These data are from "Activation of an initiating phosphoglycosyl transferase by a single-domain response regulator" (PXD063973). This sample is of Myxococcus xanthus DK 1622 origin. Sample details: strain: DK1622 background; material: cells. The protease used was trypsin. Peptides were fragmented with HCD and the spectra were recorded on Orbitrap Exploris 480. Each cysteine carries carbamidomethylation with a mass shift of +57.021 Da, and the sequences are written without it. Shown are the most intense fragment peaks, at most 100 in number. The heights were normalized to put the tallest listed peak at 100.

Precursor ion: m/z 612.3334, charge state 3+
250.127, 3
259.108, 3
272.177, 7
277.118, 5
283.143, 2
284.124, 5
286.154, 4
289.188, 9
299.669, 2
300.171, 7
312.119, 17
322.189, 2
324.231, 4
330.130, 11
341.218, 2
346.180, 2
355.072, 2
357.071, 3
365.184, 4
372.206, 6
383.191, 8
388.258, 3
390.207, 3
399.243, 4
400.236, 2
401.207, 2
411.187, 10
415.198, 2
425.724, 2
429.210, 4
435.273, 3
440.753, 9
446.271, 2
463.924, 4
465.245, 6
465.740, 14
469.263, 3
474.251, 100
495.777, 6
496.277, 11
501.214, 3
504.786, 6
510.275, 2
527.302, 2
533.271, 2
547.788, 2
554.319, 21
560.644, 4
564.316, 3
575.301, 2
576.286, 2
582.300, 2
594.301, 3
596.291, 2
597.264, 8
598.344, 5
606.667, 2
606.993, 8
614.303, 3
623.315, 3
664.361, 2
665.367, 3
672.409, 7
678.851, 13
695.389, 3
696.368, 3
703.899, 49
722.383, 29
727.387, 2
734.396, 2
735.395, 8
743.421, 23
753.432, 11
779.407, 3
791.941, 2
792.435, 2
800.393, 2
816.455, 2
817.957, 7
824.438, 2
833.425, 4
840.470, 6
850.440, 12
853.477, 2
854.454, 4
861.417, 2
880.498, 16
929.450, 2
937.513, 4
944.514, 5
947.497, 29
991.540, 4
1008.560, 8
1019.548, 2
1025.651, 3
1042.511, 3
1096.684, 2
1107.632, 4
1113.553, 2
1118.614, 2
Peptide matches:
* EAEVWLVQHAGQVVAAK, confident
Chemical formula: C83H131N23O24
Calculated monoisotopic mass: 1833.9737 Da
Bonds covered: 10 of 16
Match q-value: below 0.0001
Taxon: Myxococcus xanthus
Precursor neutral mass: 1833.978 Da
Order not shown by the fragments: W5-L6, H9-A10, G11-V13, A15-K17
Labelled peaks:
- y3, 289.188
- b3-H2O, 312.119
- b3, 330.130
- LVQ internal, 341.218
- y4, 388.258
- VWL internal, 399.243
- b4-H2O, 411.187
- EVW internal, 415.198
- y9²⁺, 440.753
- y10-NH3²⁺, 496.277
- y10²⁺, 504.786
- WLVQ internal, 527.302
- y11²⁺, 554.319
- b10²⁺, 582.300
- b5-H2O, 597.264
- precursor-NH3³⁺, 606.667
- y7, 672.409
- y13-NH3²⁺, 695.389
- y13²⁺, 703.899
- y14²⁺, 753.432
- y15²⁺, 817.957
- y16²⁺, 853.477
- y9, 880.498
- y10-NH3, 991.540
- y10, 1008.560
- y11, 1107.632
Probable co-eluting peptide: EFPQGTELFR, charge 2, m/z 612.30; its peaks: b2 277.118, y2 322.189, y3 435.273, y4 564.316, y5 665.367, y6 722.383, y7 850.440, y8 947.497